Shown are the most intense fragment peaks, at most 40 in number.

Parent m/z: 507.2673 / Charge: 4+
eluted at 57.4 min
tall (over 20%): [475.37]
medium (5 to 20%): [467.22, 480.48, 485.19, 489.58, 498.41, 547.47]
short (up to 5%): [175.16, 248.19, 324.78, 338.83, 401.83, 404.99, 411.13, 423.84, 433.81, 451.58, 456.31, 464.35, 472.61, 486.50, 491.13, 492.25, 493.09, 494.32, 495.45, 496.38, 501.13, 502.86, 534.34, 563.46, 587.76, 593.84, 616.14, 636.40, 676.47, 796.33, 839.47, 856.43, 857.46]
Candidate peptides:
#1 (tmt)-MEWSGIC(cam)TTQQVK(tmt) (0.90)
Elemental formula: C82[13C]8H146N20[15N]2O26S2
Precursor error: -1.4 ppm
Share of listed intensity explained: 46%
Bond coverage: 2 of 12
Protein: General transcription factor 3C polypeptide 4 (GTF3C4, Q9UKN8)
Position in protein: 251-263
Peak assignments:
- y2, 475.37
- y7^2+ or b7^2+, 547.47
- b3, 676.47

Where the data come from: The sample was sourced from Homo sapiens. Protease used: trypsin. How were the spectra acquired? On Orbitrap Fusion Lumos, using CID. Fragment m/z values are accurate only to about 0.5.